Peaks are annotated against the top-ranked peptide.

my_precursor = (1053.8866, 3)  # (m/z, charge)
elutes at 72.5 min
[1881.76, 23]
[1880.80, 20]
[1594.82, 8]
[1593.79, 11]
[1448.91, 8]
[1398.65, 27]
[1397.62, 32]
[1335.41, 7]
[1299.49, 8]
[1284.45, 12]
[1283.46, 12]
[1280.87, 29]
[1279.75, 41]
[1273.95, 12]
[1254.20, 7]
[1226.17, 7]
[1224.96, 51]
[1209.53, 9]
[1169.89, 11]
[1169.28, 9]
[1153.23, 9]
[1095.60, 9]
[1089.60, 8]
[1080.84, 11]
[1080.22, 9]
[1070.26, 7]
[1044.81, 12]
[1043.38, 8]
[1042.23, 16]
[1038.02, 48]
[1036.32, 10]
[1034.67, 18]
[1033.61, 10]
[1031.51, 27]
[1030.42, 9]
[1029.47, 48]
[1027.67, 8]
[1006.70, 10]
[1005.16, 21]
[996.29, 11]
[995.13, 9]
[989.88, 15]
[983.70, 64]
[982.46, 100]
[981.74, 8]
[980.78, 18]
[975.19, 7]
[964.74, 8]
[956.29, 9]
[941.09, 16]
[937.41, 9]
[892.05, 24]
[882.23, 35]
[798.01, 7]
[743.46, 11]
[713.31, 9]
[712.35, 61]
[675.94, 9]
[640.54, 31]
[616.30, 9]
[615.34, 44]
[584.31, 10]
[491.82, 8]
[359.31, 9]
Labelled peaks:
615.34  y4
743.46  y5
982.46  y8
491.82  y8(2+)
1095.60  y9
1279.75  y11
640.54  y11(2+)
675.94  y12(2+)
882.23  y16(2+)
1224.96  y23(2+)
584.31  b3
712.35  b4
1284.45  b10
1397.62  b11
1593.79  b13
1880.80  b16
941.09  b16(2+)
989.88  b17(2+)
1089.60  b19(2+)
892.05  b16-H3PO4(2+)
1209.53  b9-H2O or b22(2+)
616.30  y4 M+1
713.31  b4 M+1
1280.87  y11 M+1
1398.65  b11 M+1
1594.82  b13 M+1
1881.76  b16 M+1
Leading candidate: [+229.1629]-EPQQPPS[+79.9663]PGGLPVSEAPSLPAAQPAAK[+229.1629]
Estimated confidence: 0.99
PTMs: a TMT 6/10/11-plex tag on the N-terminus, phosphorylation on S7 and a TMT 6/10/11-plex tag on K27; Formula: C132[13C]8H226N33[15N]2O45P; Bonds covered: 12 of 26; Protein: Formin-2 (FMN2, Q9NZ56); Location: 289-315; Observed mass: 3158.638 Da; Order not shown by the fragments: E1-Q3, P5-G10, P12-V13, S14-E15, P20-A22, P24-K27

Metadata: The sample material stems from Homo sapiens. Recorded for this sample: strain: HEK293T; material: cells; extract: phosphopeptide enrichment (Fe-NTA); fraction: 6. Proteins were digested with trypsin. Instrument = Orbitrap Fusion Lumos; fragmentation = CID. Expect fragment mass errors of up to 0.5 m/z.